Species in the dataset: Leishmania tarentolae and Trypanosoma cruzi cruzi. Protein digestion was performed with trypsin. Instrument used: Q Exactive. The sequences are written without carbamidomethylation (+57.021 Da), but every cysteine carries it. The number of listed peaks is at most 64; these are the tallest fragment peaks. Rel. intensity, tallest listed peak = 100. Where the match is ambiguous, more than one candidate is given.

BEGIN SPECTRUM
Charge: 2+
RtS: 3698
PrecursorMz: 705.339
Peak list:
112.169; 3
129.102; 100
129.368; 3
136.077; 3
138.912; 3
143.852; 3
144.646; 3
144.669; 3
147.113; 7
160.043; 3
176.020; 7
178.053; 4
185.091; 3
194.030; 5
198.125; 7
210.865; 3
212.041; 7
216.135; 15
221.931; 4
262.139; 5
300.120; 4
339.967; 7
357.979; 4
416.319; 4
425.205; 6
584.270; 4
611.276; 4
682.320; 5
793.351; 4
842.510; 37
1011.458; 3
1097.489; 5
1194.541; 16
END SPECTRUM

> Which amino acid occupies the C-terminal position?
Lysine [K].

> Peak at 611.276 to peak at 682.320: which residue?
The spacing of 71.044 matches alanine (A), whose residue mass is 71.037.

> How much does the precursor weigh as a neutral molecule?
The neutral mass is 1408.663 Da, from (m/z − 1.00728) × 2.

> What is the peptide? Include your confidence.
- SKPSDNVAWYDK | 99%

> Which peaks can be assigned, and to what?
mz,ion
147.113,y1
262.139,y2
425.205,y3
611.276,y4
682.320,y5
1097.489,y9
1194.541,y10
216.135,b2
129.102,y1-H2O
198.125,b2-H2O
300.120,internal-PSD
584.270,internal-PSDNVA
136.077,immonium Y